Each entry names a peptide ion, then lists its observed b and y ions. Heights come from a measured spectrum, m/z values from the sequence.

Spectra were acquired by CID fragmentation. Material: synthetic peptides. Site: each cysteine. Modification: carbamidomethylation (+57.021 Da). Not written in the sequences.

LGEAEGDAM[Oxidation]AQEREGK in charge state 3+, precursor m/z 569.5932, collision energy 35
171.113[4.1] b2, 204.134[1.5] y2, 245.143[0.4] y4++, 300.155[6.7] b3,
309.664[0.2] y5++, 333.177[0.2] y3, 371.193[5.9] b4, 373.693[1.0] y6++,
409.212[2.0] y7++, 482.729[5.6] y8++, 489.278[1.0] y4, 500.235[6.1] b5,
518.248[16.8] y9++, 557.257[2.5] b6, 575.761[2.7] y10++, 604.272[37.2] y11++,
618.321[0.6] y5, 668.794[57.7] y12++, 672.284[5.9] b7, 687.801[0.5] b13++,
704.312[87.9] y13++, 743.321[2.0] b8, 746.379[0.7] y6, 752.323[6.6] b14++,
768.833[66.1] y14++, 780.833[0.9] b15++, 797.344[100.0] y15++, 817.416[0.6] y7,
890.356[0.2] b9, 961.393[0.1] b10, 964.452[0.2] y8, 1035.489[0.6] y9,
1089.452[0.1] b11, 1150.516[0.1] y10, 1207.537[0.1] y11, 1218.494[0.2] b12,
1336.580[0.1] y12

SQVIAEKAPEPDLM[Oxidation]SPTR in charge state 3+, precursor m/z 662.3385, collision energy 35
216.098[15.7] b2, 276.167[0.8] y2, 304.147[0.1] y5++, 315.166[21.0] b3,
360.689[0.4] y6++, 373.219[0.9] y3, 414.235[0.7] b8++, 418.203[0.2] y7++,
428.250[8.9] b4, 460.251[3.0] y4, 499.287[4.9] b5, 527.282[5.8] b10++,
575.809[0.5] b11++, 579.777[20.7] y10++, 607.287[4.6] y5, 628.330[3.9] b6,
679.343[4.9] y12++, 689.864[2.7] b13++, 720.371[2.5] y6, 743.864[24.1] y13++,
756.425[1.2] b7, 763.382[2.3] b14++, 779.383[68.8] y14++, 806.898[0.8] b15++,
827.462[15.6] b8, 835.925[100.0] y15++, 855.424[0.3] b16++, 885.459[99.3] y16++,
924.515[0.5] b9, 932.451[12.6] y8, 1053.557[12.8] b10, 1061.493[0.6] y9,
1150.610[0.3] b11, 1158.546[1.7] y10, 1229.583[0.4] y11, 1265.637[0.3] b12

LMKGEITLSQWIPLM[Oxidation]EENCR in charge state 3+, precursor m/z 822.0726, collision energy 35
245.132[2.5] b2, 280.149[1.8] b5++, 335.150[6.2] y2, 354.142[2.1] y5++,
373.227[6.0] b3, 387.215[3.6] b7++, 427.660[7.2] y6++, 430.248[2.3] b4,
449.193[7.1] y3, 484.202[5.0] y7++, 487.273[10.8] b9++, 532.729[33.5] y8++,
551.302[7.2] b10++, 559.291[10.0] b5, 578.235[14.6] y4, 589.271[23.0] y9++,
644.342[31.9] b11++, 672.375[21.7] b6, 682.310[15.2] y10++, 700.884[55.1] b12++,
707.278[25.5] y5, 746.340[28.9] y11++, 749.410[19.5] b13++, 773.423[23.5] b7,
789.856[57.8] y12++, 846.398[14.3] y13++, 854.313[17.4] y6, 879.470[13.3] b15++,
886.507[18.7] b8, 896.921[11.8] y14++, 943.991[26.6] b16++, 953.464[12.2] y15++,
973.539[11.8] b9, 1008.513[11.1] b17++, 1017.985[14.7] y16++, 1046.495[11.9] y17++,
1064.450[100.0] y8, 1065.534[62.5] b18++, 1101.597[53.8] b10, 1110.543[96.8] y18++,
1145.549[20.0] b19++, 1176.063[11.2] y19++, 1177.534[16.3] y9, 1287.677[10.8] b11,
1363.613[2.3] y10, 1400.761[32.2] b12, 1491.672[2.8] y11, 1497.813[10.9] b13,
1578.704[0.7] y12, 1610.897[0.9] b14

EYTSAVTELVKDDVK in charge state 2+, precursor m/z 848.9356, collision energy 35
246.181[11.2] y2, 293.113[3.2] b2, 361.208[8.6] y3, 394.161[1.5] b3,
473.266[2.4] y8++, 476.235[15.5] y4, 481.193[2.6] b4, 552.230[9.2] b5,
573.324[58.0] y10++, 604.330[33.9] y5, 611.322[1.7] b11++, 651.298[9.4] b6,
652.359[19.8] y12++, 702.883[26.1] y13++, 703.398[37.5] y6, 726.349[5.5] b13++,
752.346[4.2] b7, 784.414[14.7] y14++, 816.483[47.8] y7, 881.389[2.8] b8,
945.525[27.6] y8, 994.473[9.1] b9, 1046.573[100.0] y9, 1093.541[10.5] b10,
1145.641[57.4] y10, 1216.678[18.5] y11, 1221.636[1.9] b11, 1303.710[15.5] y12,
1336.663[10.0] b12, 1404.758[10.3] y13, 1451.690[60.5] b13, 1550.758[16.2] b14,
1567.821[0.9] y14

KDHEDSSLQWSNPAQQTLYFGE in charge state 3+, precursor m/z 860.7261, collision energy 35
313.132[0.2] b5++, 352.150[14.3] y3, 356.648[0.2] b6++, 381.188[0.5] b3,
400.164[0.8] b7++, 456.707[8.2] b8++, 510.231[0.7] b4, 515.214[13.2] y4,
520.736[42.0] b9++, 613.775[36.2] b10++, 625.258[2.8] b5, 628.298[2.4] y5,
657.291[20.8] b11++, 712.290[1.9] b6, 714.313[56.1] b12++, 729.345[5.4] y6,
762.839[3.1] b13++, 798.358[12.6] b14++, 799.322[6.7] b7, 912.406[7.6] b8,
926.416[12.5] b16++, 976.940[9.0] b17++, 985.463[6.7] y8, 1033.482[64.2] b18++,
1040.464[6.3] b9, 1056.500[1.4] y9, 1115.014[100.0] b19++, 1153.552[24.8] y10,
1188.548[90.1] b20++, 1217.059[32.4] b21++, 1226.538[2.5] y21++, 1226.544[2.5] b10,
1267.595[9.4] y11, 1313.576[0.3] b11, 1354.627[14.0] y12, 1427.619[0.8] b12,
1524.671[0.6] b13, 1540.707[16.5] y13, 1595.708[0.1] b14, 1668.765[1.0] y14,
1723.767[0.1] b15, 1781.849[0.1] y15